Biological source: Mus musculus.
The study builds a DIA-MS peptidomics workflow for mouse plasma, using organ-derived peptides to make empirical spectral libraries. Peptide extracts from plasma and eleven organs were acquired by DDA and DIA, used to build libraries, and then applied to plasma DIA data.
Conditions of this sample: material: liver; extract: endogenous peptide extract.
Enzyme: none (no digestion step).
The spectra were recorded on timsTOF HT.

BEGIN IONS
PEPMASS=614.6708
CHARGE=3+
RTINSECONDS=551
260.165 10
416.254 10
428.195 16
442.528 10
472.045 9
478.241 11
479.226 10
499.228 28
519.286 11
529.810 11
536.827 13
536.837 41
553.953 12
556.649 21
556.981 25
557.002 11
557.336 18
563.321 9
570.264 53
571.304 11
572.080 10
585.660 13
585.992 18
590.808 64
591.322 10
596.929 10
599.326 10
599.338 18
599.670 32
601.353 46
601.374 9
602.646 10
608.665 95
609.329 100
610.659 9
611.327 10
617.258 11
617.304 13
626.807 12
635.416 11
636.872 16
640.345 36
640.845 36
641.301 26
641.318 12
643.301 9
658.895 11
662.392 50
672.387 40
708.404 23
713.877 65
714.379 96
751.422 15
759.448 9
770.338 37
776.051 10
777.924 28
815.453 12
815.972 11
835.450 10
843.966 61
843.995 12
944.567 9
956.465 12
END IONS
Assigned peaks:
- y4, 428.195
- y5, 499.228
- y6, 570.264
- y7, 641.301
- y8, 770.338
- y10++, 478.241
- y12++, 590.808
- y13++, 640.345
- y14++, 713.877
- y15++, 777.924
- y16+++, 556.649
- y17+++, 585.660
- b4, 416.254
- b5, 563.321
- b6, 662.392
- b7, 759.448
- b9, 944.567
- b10++, 536.827
- b11++, 601.353
- b12++, 636.872
- b13++, 672.387
- b15++, 751.422
- b16++, 815.453
- b17++, 843.966
- b17-NH3++, 835.450
- a3, 260.165
- precursor-H2O+++, 608.665
- y16+++ 13C, 556.981
- y17+++ 13C, 585.992
- y13++ 13C, 640.845
- y14++ 13C, 714.379
Putative peptide: SSLKFVPKGKEAAASQGH
Estimated confidence: 0.99
Modifications: none
Calculated monoisotopic mass: 1840.9795 Da
Explained intensity: 65%
Bond coverage: 17 of 17
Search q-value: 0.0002
Protein's organism: Mus musculus
Precursor neutral mass: 1840.991 Da